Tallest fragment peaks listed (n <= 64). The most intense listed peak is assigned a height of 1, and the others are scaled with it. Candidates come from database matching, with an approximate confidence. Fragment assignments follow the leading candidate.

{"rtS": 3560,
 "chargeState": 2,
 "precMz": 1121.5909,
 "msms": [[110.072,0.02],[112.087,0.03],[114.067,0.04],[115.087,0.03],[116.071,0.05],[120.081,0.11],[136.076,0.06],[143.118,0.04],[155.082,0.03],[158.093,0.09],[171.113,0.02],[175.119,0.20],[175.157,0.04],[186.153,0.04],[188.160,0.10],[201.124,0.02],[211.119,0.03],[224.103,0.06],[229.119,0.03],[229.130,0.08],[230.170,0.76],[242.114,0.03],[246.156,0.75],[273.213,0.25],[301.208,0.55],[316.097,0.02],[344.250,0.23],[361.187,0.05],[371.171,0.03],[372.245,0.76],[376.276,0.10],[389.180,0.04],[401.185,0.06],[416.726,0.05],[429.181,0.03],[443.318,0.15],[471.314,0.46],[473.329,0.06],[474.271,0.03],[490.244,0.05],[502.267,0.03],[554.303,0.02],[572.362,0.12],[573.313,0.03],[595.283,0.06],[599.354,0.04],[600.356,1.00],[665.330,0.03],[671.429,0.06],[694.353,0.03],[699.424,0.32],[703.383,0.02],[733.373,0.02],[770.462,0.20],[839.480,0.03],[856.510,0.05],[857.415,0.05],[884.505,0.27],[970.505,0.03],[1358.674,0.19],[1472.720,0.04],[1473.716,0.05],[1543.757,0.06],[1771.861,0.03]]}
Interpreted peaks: y1 +R 175.119 | y2 +A 246.156 | y3 +D 361.187 | y5 +FS 595.283 | y6 +V 694.353 | y7 +Y 857.415 | y8 +I 970.505 | y12 1358.674 | y13 +N 1472.720 | y14 +A 1543.757 | y16 +EV 1771.861 | b1 +(+229.16)-A 301.208 | b2 +A 372.245 | b3 +V 471.314 | b4 +E 600.356 | b5 +V 699.424 | b6 +A 770.462 | b7 +N 884.505 | y1-NH3 158.093 | y2-NH3 229.130 | a1 273.213 | a2 344.250 | a3 443.318 | a4 572.362 | a5 671.429 | a7 856.510 | AV-CO internal 143.118 | PG internal 155.082 | AV internal 171.113 | VE-CO internal 201.124 | PGS-H2O internal 224.103 | VE internal 229.119 | PGS internal 242.114 | PGSF internal 389.180 | PGSFI internal 502.267 | PGSFIY internal 665.330 | imm R-NH3 112.087 | imm F 120.081 | imm Y 136.076 | intact tag 230.170 | y13 iso1 1473.716
Leading candidate: (+229.16)-AAVEVANPGSFIYVFSDAR
Chance of being right: 99%
Alternatives: nothing close
Chemical formula: C100[13C]4H157N24[15N]O30 | Calculated mass: 2241.1633 Da | Error: +1.8 ppm | Backbone bonds with an ion: 14 of 18 | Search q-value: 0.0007 | Species: Mus musculus

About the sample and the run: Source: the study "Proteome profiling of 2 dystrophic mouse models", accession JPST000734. Species sampled: Mus musculus. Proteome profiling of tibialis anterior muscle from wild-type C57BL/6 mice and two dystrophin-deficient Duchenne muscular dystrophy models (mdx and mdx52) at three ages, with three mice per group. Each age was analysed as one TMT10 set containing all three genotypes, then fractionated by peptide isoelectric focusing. Experimental condition: strain: C57BL/6 background; material: tibialis anterior muscle; health: mixed: healthy and Duchenne muscular dystrophy models; time: 16 weeks of age; multiplexed genotypes: wild type, mdx, mdx52 (3 mice each); fraction: IEF fraction 35. Digestion of the proteins employed trypsin. Note that the data were acquired on Q Exactive with HCD fragmentation.